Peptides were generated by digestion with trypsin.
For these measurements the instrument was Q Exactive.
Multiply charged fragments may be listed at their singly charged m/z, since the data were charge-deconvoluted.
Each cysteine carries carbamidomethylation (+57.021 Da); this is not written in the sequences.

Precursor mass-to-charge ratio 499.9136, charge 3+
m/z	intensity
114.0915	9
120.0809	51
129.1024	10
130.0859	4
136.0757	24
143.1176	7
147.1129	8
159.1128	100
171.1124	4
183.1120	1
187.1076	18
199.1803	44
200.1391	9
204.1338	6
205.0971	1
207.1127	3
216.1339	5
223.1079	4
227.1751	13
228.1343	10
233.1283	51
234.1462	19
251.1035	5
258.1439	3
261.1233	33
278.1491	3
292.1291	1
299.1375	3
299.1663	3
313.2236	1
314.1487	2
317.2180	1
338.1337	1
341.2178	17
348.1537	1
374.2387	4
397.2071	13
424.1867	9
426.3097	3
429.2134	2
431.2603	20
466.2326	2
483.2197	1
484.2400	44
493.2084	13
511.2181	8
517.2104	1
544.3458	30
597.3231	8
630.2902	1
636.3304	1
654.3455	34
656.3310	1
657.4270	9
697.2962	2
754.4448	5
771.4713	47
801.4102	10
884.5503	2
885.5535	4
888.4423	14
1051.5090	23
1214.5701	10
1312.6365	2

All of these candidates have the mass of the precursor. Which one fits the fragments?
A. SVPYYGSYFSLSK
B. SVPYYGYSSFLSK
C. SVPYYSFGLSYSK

Candidate C, SVPYYSFGLSYSK. A count of matched b and y ions gives 6 for A, 6 for B and 12 for C.

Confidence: 99%
Assigned peaks: 120.08: F immonium | 129.10: y1-H2O | 130.09: y1-NH3 | 136.08: Y immonium | 143.12: int. GL-CO | 147.11: y1 | 159.11: a2 | 171.11: int. GL | 187.11: b2 | 205.10: int. FG | 216.13: y2-H2O | 223.11: int. YS-CO | 233.13: int. PY-CO | 234.15: y2 | 251.10: int. YS | 258.14: int. GLS | 261.12: int. PY | 292.13: int. SFG | 299.17: y5^2 | 338.13: int. SYS | 397.21: y3 | 424.19: int. PYY | 429.21: b4-H2O | 466.23: y4-H2O | 484.24: y4 | 511.22: int. PYYS | 597.32: y5 | 636.33: y6-H2O | 654.35: y6 | 801.41: y7 | 888.44: y8 | 1051.51: y9 | 1214.57: y10